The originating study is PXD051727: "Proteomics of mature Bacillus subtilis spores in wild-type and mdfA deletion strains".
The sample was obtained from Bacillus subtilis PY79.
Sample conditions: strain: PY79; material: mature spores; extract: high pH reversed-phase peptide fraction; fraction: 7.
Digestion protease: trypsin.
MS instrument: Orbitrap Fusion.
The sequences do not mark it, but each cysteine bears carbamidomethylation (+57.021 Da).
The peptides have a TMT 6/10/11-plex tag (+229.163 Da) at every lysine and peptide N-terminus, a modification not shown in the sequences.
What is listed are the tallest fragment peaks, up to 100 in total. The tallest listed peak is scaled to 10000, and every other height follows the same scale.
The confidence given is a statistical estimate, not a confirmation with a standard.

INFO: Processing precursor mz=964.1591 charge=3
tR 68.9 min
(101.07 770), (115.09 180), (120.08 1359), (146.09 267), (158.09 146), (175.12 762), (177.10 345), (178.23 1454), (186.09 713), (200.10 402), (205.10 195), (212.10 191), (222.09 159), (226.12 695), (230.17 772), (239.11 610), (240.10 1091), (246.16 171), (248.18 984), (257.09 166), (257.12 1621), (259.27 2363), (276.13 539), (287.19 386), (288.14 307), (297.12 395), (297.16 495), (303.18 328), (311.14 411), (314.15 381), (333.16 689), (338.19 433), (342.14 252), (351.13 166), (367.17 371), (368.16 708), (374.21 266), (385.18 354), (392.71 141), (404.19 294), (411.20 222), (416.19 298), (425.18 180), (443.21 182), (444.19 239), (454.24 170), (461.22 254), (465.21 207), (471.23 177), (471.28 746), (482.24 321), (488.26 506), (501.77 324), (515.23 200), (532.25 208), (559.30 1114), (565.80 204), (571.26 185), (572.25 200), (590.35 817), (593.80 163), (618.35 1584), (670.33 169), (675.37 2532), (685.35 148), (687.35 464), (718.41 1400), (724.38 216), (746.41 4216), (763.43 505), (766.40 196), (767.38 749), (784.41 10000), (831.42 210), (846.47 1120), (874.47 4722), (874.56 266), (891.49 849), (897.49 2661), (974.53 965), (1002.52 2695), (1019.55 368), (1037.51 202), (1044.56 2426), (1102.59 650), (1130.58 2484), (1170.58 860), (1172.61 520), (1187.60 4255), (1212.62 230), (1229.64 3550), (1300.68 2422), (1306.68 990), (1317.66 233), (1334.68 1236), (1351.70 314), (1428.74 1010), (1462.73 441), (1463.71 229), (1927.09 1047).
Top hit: GPSFGAQQQGFQQAGQFLPQANAGAR (prob. 0.99)
Formula: C124[13C]4H193N38[15N]O38
Monoisotopic mass: 2889.4473 Da
Share of listed intensity explained: 80%
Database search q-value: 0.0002
Measured neutral mass: 2889.455 Da
Ions assigned: 175.12 is y1 +R | 246.16 is y2 +A | 303.18 is y3 +G | 374.21 is y4 +A | 488.26 is y5 +N | 559.30 is y6 +A | 687.35 is y7 +Q | 784.41 is y8 +P | 392.71 is y8(2+) | 897.49 is y9 +L | 1044.56 is y10 +F | 1172.61 is y11 +Q | 1229.64 is y12 +G | 1300.68 is y13 +A | 1428.74 is y14 +Q | 287.19 is b1 +G | 471.28 is b3 +PS | 618.35 is b4 +F | 675.37 is b5 +G | 746.41 is b6 +A | 874.47 is b7 +Q | 1002.52 is b8 +Q | 1130.58 is b9 +Q | 1187.60 is b10 +G | 1334.68 is b11 +F | 1462.73 is b12 +Q | 158.09 is y1-NH3 | 471.23 is y5-NH3 | 670.33 is y7-NH3 | 767.38 is y8-NH3 | 1212.62 is y12-NH3 | 1170.58 is b10-NH3 | 1317.66 is b11-NH3 | 590.35 is a4 | 718.41 is a6 | 846.47 is a7 | 974.53 is a8 | 1102.59 is a9 | 1306.68 is a11 | 177.10 is int FG-CO | 186.09 is int QG | 200.10 is int AQ | 205.10 is int FG | 226.12 is int PQ | 257.12 is int QQ | 276.13 is int FQ | 297.16 is int PQA | 314.15 is int QQG | 333.16 is int QGF | 385.18 is int QQQ | 404.19 is int FQQ | 411.20 is int PQAN | 461.22 is int QQGF | 482.24 is int PQANA | 101.07 is immonium Q | 120.08 is immonium F | 230.17 is cleaved tag